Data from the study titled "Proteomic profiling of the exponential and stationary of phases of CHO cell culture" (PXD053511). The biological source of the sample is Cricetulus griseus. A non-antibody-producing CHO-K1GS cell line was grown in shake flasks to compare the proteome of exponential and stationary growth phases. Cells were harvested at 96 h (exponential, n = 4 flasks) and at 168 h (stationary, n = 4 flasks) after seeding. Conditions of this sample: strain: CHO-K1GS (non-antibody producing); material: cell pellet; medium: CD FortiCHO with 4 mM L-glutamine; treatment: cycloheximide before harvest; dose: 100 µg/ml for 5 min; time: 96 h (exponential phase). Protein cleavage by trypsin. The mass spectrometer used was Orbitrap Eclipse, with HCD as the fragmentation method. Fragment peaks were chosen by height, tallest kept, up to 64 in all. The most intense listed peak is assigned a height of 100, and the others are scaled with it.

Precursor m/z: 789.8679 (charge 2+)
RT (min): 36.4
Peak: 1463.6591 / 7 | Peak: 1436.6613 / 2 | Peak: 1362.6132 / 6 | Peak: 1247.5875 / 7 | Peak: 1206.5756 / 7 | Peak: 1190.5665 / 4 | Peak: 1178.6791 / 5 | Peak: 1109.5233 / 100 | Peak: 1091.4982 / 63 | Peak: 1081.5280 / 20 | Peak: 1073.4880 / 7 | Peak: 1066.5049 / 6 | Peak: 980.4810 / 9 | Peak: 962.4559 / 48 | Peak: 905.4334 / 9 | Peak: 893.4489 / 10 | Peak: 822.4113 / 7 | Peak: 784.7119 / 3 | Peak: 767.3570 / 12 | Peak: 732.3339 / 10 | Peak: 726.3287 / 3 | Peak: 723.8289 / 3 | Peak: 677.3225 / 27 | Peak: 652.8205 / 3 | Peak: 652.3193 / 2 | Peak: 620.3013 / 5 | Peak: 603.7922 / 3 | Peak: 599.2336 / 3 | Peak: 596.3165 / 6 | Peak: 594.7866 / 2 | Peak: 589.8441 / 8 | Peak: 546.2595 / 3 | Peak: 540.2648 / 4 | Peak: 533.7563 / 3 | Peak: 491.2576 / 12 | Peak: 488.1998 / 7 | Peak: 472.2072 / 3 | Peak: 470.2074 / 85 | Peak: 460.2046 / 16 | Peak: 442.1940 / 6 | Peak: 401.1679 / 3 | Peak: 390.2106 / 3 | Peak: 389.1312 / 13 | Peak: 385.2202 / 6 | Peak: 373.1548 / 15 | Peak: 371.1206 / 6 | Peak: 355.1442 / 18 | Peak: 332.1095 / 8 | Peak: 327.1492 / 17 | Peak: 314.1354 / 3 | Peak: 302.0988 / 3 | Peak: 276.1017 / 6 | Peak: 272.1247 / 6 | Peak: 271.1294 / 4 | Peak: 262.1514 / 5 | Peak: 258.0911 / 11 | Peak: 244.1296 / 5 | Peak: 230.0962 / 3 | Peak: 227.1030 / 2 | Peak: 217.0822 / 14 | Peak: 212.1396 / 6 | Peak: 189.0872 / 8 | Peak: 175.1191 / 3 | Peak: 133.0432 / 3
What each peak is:
b(10): 1109.52
y(4): 470.21
a(10): 1081.53
y(3)-H2O: 355.14
y(3): 373.15
y(2)-H2O: 258.09
b(8): 893.45
b(13)²⁺: 732.33
b(9): 980.48
b(11): 1206.58
b(13): 1463.66
b(7): 822.41
b(3): 385.22
b(5): 596.32
y(2): 276.10
b(10)-H2O²⁺: 546.26
b(12)²⁺ M+1: 652.82
b(11)²⁺: 603.79
int(SEP): 314.14
imm C(cam): 133.04
b(12)²⁺: 652.32
b(11)-H2O²⁺: 594.79
int(PE): 227.10
Best candidate: VERPNPEASEPPC[Carbamidomethyl]P [99%]
Modified residues: carbamidomethylation on C13; Formula: C66H103N19O24S; Monoisotopic mass: 1577.7144 Da; Precursor mass error: +4.3 ppm; Explained intensity: 47%; Bond coverage: 9 of 13; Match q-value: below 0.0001; Measured neutral mass: 1577.721 Da
Another precursor seems to contribute: SEDGVEGDLGETQSR [z=2] - y(1) 175.12, b(2) 217.08, y(2) 262.15, b(3) 332.11, b(4) 389.13, y(3) 390.21, b(5) 488.20, y(4) 491.26, y(5) 620.30, y(6) 677.32, y(8) 905.43, y(9) 962.46, y(10) 1091.50, y(11) 1190.57, y(12) 1247.59, y(13) 1362.61